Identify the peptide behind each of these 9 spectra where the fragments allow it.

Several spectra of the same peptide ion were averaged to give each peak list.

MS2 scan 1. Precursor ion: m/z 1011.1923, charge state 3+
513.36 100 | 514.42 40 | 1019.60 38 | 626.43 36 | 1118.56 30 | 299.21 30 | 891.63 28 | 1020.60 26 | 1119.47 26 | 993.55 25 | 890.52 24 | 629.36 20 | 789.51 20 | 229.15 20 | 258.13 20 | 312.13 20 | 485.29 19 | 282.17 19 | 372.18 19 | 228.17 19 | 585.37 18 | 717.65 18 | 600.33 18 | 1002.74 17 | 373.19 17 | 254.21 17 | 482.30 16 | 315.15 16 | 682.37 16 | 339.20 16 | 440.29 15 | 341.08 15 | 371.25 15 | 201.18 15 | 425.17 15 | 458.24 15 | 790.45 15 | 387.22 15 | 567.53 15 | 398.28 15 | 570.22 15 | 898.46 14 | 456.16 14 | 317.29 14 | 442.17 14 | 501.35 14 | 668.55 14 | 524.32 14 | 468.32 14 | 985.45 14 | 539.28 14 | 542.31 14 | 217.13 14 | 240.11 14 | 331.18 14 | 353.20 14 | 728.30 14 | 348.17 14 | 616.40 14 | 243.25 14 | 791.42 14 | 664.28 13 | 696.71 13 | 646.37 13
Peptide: QVAVSGWQEN[Deamidated]SGVSLEQLVETYLPVGLK
Conf.: almost certain
Alternatives: n/a
PTMs: deamidation on N10
Elemental formula: C136H215N33O45
Calculated mass: 3030.5550 Da
Bond coverage: 15 of 27
Order not fixed by the main ion series: Q1-V2, Q8-E9, N10-Q17, P24-V25, G26-K28
Identified fragments: 228.17 b_2 | 282.17 b_3-NH3 | 299.21 b_3 | 317.29 y_3 | 398.28 b_4 | 485.29 b_5 | 513.36 y_5 | 514.42 y_5 M+1 | 524.32 b_6-H2O | 542.31 b_6 | 616.40 y_11++ | 626.43 y_6 | 728.30 b_7 | 789.51 y_7 | 890.52 y_8 | 985.45 b_9 | 1019.60 y_9 | 1020.60 y_9 M+1 | 1118.56 y_10 | 1119.47 y_10 M+1

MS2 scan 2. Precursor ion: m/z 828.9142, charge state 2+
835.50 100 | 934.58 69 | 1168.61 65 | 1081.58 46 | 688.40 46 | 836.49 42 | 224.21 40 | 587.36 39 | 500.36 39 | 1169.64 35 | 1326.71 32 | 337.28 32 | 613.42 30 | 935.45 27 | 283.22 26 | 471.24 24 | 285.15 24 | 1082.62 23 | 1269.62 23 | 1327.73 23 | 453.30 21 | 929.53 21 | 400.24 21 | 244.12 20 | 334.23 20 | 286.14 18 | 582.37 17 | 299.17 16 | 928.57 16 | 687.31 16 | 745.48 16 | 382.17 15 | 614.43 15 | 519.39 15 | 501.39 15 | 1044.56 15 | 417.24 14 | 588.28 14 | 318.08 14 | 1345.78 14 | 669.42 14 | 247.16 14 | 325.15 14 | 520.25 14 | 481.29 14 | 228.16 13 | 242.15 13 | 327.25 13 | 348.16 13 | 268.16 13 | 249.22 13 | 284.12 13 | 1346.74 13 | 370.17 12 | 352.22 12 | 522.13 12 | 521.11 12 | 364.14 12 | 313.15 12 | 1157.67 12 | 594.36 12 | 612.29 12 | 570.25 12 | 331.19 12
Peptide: ADGSGTSFVFTSYL[Label:13C(6)]AK
Conf.: almost certain
Alternatives: n/a
PTMs: a heavy SILAC label on L14
Elemental formula: C69[13C]6H111N17O25
Calculated mass: 1655.8138 Da
Bond coverage: 11 of 15
Order not fixed by the main ion series: A1-G3, L14-K16
Identified fragments: 244.12 b_3 | 313.15 b_4-H2O | 331.19 b_4 | 337.28 y_3 | 370.17 b_5-H2O | 471.24 b_6-H2O | 500.36 y_4 | 501.39 y_4 M+1 | 587.36 y_5 | 588.28 y_5 M+1 | 688.40 y_6 | 835.50 y_7 | 836.49 y_7 M+1 | 934.58 y_8 | 935.45 y_8 M+1 | 1081.58 y_9 | 1082.62 y_9 M+1 | 1157.67 b_12 | 1168.61 y_10 | 1169.64 y_10 M+1 | 1269.62 y_11 | 1326.71 y_12 | 1327.73 y_12 M+1

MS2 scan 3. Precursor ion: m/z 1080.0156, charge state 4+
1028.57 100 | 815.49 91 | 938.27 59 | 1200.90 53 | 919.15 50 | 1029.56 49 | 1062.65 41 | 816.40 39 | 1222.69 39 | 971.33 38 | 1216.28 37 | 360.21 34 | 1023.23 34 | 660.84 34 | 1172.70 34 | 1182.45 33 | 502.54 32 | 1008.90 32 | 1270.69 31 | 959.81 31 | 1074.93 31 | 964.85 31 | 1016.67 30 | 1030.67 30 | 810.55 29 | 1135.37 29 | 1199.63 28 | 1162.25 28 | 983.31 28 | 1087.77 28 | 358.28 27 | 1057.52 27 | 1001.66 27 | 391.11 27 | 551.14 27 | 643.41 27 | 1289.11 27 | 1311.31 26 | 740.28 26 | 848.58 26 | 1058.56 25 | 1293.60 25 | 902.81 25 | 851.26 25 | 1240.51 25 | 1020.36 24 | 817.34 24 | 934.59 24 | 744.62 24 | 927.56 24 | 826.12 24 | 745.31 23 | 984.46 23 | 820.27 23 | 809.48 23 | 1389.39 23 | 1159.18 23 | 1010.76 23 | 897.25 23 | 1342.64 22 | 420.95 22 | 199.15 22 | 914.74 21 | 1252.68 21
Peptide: GDFVMFEGAQGTLLDIDHGTYPYVTSSNTTAGGVATGSGLGPR
Conf.: about even
Alternatives: n/a
Identified fragments: 643.41 y_7 | 744.62 y_8 | 815.49 y_9 | 816.40 y_9 M+1 | 914.74 y_10 | 971.33 y_11 | 1016.67 y_22-H2O++ | 1028.57 y_12 | 1029.56 y_12 M+1 | 1200.90 y_14 | 1240.51 b_12

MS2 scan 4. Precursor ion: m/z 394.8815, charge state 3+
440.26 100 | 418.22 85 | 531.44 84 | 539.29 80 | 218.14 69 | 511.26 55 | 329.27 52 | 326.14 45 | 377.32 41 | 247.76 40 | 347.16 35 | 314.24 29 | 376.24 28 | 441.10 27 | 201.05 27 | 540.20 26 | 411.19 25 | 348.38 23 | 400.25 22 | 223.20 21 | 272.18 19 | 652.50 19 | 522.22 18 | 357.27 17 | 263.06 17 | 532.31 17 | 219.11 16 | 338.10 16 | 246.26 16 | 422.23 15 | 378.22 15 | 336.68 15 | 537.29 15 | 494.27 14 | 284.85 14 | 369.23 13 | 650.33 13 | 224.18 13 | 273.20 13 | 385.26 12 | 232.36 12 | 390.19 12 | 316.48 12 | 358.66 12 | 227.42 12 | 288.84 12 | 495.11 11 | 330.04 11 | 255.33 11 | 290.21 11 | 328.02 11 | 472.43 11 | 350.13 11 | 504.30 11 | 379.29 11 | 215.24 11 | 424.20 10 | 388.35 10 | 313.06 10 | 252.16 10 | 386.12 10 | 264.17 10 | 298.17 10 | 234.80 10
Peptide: GHMNVLLAEAK
Conf.: almost certain
Alternatives: n/a
PTMs: none
Elemental formula: C51H87N15O15S
Calculated mass: 1181.6227 Da
Bond coverage: 7 of 10
Order not fixed by the main ion series: G1-M3, A10-K11
Identified fragments: 218.14 y_2 | 298.17 a_3 | 326.14 b_3 | 347.16 y_3 | 418.22 y_4 | 440.26 b_4 | 441.10 b_4 M+1 | 531.44 y_5 | 532.31 y_5 M+1 | 539.29 b_5 | 540.20 b_5 M+1 | 652.50 b_6

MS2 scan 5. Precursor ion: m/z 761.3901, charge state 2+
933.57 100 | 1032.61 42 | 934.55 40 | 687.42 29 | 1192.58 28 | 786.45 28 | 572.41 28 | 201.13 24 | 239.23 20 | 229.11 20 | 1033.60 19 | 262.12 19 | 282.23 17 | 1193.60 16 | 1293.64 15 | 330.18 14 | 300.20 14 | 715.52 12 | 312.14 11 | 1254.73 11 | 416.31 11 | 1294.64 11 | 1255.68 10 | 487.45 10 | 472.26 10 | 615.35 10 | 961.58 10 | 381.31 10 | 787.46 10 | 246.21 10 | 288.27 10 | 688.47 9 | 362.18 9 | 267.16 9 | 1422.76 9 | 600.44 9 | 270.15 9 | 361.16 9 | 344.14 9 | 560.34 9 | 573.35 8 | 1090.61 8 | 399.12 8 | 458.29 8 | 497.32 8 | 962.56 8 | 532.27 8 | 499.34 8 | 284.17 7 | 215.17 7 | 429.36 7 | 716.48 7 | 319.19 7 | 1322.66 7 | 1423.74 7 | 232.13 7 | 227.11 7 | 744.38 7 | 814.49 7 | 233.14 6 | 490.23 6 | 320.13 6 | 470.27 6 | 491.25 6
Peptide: N[Deamidated]LTC[Carbamidomethyl]VFVDNGLLR
Conf.: almost certain
Alternatives: n/a
PTMs: deamidation on N1 and carbamidomethylation on C4
Elemental formula: C66H108N18O21S
Calculated mass: 1520.7657 Da
Bond coverage: 9 of 12
Order not fixed by the main ion series: N1-L2, G10-L11, L12-R13
Identified fragments: 201.13 a_2 | 229.11 b_2 | 270.15 y_2-H2O | 288.27 y_2 | 312.14 b_3-H2O | 330.18 b_3 | 344.14 y_6++ | 458.29 y_4 | 472.26 b_4-H2O | 490.23 b_4 | 572.41 y_5 | 573.35 y_5 M+1 | 687.42 y_6 | 688.47 y_6 M+1 | 786.45 y_7 | 787.46 y_7 M+1 | 933.57 y_8 | 934.55 y_8 M+1 | 1032.61 y_9 | 1033.60 y_9 M+1 | 1192.58 y_10 | 1193.60 y_10 M+1 | 1293.64 y_11 | 1294.64 y_11 M+1

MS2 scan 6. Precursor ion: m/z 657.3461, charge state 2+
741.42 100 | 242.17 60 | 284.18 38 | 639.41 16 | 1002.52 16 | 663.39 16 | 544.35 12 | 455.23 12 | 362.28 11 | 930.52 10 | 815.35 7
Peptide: AAVAFLGTAIDAGH
Conf.: about even
Alternatives: n/a
Identified fragments: 242.17 b_3 | 284.18 y_3 | 362.28 y_8-H2O++ | 741.42 y_8 | 1002.52 a_11

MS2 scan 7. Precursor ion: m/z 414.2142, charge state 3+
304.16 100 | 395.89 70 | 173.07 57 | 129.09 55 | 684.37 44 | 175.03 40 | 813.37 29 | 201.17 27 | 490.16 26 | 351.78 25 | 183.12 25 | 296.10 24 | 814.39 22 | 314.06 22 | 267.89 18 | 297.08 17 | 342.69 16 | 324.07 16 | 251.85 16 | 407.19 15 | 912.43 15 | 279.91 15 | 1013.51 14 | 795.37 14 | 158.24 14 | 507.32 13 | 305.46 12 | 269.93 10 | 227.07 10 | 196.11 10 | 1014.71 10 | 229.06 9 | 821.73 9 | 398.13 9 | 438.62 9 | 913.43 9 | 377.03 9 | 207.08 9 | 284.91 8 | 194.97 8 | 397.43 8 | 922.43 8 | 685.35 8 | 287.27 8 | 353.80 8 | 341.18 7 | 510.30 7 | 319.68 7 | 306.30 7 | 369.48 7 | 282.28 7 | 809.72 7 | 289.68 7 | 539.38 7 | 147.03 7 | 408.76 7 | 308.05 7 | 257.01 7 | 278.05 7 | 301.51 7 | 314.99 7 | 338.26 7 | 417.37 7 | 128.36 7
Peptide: KVTVEGHADER
Conf.: almost certain
Alternatives: n/a
PTMs: none
Elemental formula: C51H85N17O19
Calculated mass: 1239.6208 Da
Bond coverage: 8 of 10
Order not fixed by the main ion series: K1-V2, A8-D9
Identified fragments: 175.03 y_1 | 229.06 y_6+++ | 304.16 y_2 | 314.06 y_5++ | 342.69 y_6++ | 407.19 y_7++ | 490.16 y_4 | 507.32 y_9++ | 539.38 b_5-H2O | 684.37 y_6 | 685.35 y_6 M+1 | 795.37 y_7-H2O | 813.37 y_7 | 912.43 y_8 | 913.43 y_8 M+1 | 1013.51 y_9 | 1014.71 y_9 M+1

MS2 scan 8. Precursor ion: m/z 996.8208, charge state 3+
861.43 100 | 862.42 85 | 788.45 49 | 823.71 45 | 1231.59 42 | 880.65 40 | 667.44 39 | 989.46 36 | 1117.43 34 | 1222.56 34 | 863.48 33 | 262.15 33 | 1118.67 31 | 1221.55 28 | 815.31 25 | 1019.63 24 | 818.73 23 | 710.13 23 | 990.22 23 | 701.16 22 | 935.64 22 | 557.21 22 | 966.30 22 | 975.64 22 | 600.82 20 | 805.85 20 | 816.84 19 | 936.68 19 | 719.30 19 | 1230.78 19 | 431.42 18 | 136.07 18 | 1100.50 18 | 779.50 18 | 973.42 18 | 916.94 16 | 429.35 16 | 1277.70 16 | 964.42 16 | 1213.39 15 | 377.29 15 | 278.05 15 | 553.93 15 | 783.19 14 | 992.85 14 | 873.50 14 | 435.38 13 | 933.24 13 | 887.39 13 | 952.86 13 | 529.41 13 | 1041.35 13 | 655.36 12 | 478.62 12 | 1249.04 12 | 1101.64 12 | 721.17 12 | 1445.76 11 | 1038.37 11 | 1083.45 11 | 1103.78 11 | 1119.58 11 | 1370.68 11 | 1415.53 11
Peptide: LDNGRYPTTEQGLEALIQQPANMADSR
Conf.: highly likely
Alternatives: n/a
PTMs: none
Elemental formula: C125H202N38O45S
Calculated mass: 2987.4407 Da
Bond coverage: 9 of 26
Order not fixed by the main ion series: L1-Y6, P7-L13, E14-A15, P20-A24, S26-R27
Identified fragments: 136.07 imm. Y | 262.15 y_2 | 377.29 y_3 | 431.42 y_8++ | 719.30 b_6 | 823.71 b_15++ | 861.43 y_8 | 989.46 y_9 | 1100.50 y_10-NH3 | 1101.64 y_10-NH3 M+1 | 1117.43 y_10 | 1230.78 y_11 | 1445.76 b_13

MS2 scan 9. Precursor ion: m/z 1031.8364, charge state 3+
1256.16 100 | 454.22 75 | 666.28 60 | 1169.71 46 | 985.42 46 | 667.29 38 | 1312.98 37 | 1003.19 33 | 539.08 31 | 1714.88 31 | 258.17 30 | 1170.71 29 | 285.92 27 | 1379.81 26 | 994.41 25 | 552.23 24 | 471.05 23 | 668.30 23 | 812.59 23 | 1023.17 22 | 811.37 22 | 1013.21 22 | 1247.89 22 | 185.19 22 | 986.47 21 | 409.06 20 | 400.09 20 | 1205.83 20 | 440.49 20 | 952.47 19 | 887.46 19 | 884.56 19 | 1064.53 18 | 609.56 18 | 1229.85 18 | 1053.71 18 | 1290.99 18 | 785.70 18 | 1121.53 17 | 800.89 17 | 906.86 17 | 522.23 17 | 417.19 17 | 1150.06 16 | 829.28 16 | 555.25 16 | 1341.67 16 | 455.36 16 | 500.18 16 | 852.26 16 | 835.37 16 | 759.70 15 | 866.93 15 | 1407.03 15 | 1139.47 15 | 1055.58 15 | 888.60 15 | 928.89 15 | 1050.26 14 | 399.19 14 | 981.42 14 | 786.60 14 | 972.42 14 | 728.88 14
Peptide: N[Deamidated]GILANPDGDAVLQMGDEIALVGYPDAHAR
Conf.: highly likely
Alternatives: n/a
PTMs: deamidation on N1
Elemental formula: C133H209N37O46S
Calculated mass: 3092.4873 Da
Bond coverage: 11 of 29
Order not fixed by the main ion series: N1-I3, N6-D8, G9-Q14, M15-E18, A20-L21, V22-G23, P25-D26, A27-R30
Identified fragments: 258.17 a_3 | 285.92 b_3 | 399.19 b_4 | 454.22 y_4 | 455.36 y_4 M+1 | 552.23 y_5-NH3 | 666.28 y_6 | 811.37 y_7-H2O | 829.28 y_7 | 835.37 b_9-H2O | 906.86 b_18++ | 985.42 y_9 | 986.47 y_9 M+1 | 1121.53 b_12-NH3 or y_21++ | 1150.06 y_22++ | 1169.71 y_11 | 1170.71 y_11 M+1 | 1205.83 b_24-H2O++ | 1312.98 y_25++ | 1379.81 b_14 | 1714.88 y_16

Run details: This one is from Escherichia coli. Fragmented using HCD. Fragment tolerance: 0.5 m/z.